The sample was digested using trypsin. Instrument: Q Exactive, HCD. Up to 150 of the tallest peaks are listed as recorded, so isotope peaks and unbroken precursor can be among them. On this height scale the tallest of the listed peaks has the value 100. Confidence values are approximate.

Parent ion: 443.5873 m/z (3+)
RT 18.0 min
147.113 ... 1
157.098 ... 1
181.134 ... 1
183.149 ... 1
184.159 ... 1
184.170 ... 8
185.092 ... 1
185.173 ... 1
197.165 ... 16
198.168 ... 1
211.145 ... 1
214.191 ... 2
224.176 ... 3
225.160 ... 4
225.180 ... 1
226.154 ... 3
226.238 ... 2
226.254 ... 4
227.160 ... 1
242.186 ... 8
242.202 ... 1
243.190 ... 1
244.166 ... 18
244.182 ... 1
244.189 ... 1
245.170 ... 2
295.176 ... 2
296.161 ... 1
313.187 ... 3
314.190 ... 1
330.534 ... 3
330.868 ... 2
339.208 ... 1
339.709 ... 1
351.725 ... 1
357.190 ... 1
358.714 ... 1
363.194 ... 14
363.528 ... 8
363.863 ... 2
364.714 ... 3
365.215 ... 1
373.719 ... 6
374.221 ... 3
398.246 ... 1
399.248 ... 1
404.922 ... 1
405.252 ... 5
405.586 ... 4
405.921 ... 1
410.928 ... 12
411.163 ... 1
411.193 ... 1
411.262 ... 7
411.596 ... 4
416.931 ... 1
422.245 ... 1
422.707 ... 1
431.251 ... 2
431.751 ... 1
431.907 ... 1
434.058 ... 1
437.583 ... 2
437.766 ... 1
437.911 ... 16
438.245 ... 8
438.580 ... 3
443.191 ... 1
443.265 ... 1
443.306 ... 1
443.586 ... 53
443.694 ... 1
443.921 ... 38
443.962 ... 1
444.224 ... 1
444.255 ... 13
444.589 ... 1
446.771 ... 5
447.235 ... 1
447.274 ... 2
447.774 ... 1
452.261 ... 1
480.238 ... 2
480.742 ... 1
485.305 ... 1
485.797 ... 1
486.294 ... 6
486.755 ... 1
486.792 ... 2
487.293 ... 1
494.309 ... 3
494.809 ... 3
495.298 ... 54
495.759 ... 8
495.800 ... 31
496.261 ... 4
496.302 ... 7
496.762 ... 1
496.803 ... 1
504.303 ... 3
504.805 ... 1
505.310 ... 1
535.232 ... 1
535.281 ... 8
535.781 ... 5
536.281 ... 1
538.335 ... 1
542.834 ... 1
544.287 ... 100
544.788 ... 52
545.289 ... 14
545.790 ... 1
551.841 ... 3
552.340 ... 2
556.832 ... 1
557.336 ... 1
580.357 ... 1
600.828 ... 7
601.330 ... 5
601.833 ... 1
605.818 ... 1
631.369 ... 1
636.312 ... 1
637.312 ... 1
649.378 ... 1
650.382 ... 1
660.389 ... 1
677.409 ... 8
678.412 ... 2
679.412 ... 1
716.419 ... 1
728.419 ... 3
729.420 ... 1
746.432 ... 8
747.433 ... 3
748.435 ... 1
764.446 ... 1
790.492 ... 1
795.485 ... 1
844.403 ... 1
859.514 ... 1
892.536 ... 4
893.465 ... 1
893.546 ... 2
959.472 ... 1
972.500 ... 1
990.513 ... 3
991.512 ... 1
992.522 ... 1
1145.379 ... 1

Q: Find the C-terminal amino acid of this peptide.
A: K (lysine).

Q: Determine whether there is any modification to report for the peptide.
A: Yes, specifically phosphorylation on S9.

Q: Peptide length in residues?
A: Its length is 11 residues.

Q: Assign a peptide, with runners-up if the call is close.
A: KIPPTRPKS[Phospho]PK
Confidence: firm
Competing matches: n/a

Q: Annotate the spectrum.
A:
mz,ion
147.113,y(1)
157.098,y(3)-H3PO4++
183.149,int IP-CO
211.145,int IP
214.191,a(2)
224.176,b(2)-H2O
225.160,b(2)-NH3
225.180,b(2)-H2O M+1
226.154,y(2)-H2O
227.160,y(2)-H2O M+1
242.186,b(2)
243.190,b(2) M+1
244.166,y(2)
245.170,y(2) M+1
296.161,int PPT
313.187,y(3)-H3PO4
314.190,y(3)-H3PO4 M+1
363.194,y(9)+++
363.528,y(9)+++ M+1
363.863,y(9)+++ M+2
398.246,y(7)-H3PO4++
410.928,precursor-H3PO4+++
411.163,y(3)
411.262,precursor-H3PO4+++ M+1
411.596,precursor-H3PO4+++ M+2
437.583,precursor-H2O+++
437.911,precursor-NH3+++
438.245,precursor-NH3+++ M+1
438.580,precursor-NH3+++ M+2
443.586,precursor+++
443.921,precursor+++ M+1
444.255,precursor+++ M+2
444.589,precursor+++ M+3
446.771,y(8)-H3PO4++
447.235,y(7)++
447.274,y(8)-H3PO4++ M+1
447.774,y(8)-H3PO4++ M+2
452.261,int PPTR
486.755,y(8)-H2O++
494.309,b(9)-H3PO4++
494.809,b(9)-H3PO4++ M+1
495.298,y(9)-H3PO4++
495.759,y(8)++
495.800,y(9)-H3PO4++ M+1
496.261,y(8)++ M+1
496.302,y(9)-H3PO4++ M+2
496.762,y(8)++ M+2
496.803,y(9)-H3PO4++ M+3
535.281,y(9)-H2O++
535.781,y(9)-H2O++ M+1
536.281,y(9)-H2O++ M+2
538.335,y(5)-H3PO4
542.834,b(10)-H3PO4++
544.287,y(9)++
544.788,y(9)++ M+1
545.289,y(9)++ M+2
545.790,y(9)++ M+3
551.841,y(10)-H3PO4++
552.340,y(10)-H3PO4++ M+1
580.357,int PTRPK
600.828,y(10)++
601.330,y(10)++ M+1
601.833,y(10)++ M+2
636.312,y(5)
637.312,y(5) M+1
677.409,int PPTRPK
678.412,int PPTRPK M+1
679.412,int PPTRPK M+2
790.492,b(7)
795.485,y(7)-H3PO4
892.536,y(8)-H3PO4
893.465,y(7)
893.546,y(8)-H3PO4 M+1
972.500,y(8)-H2O
990.513,y(8)
991.512,y(8) M+1
992.522,y(8) M+2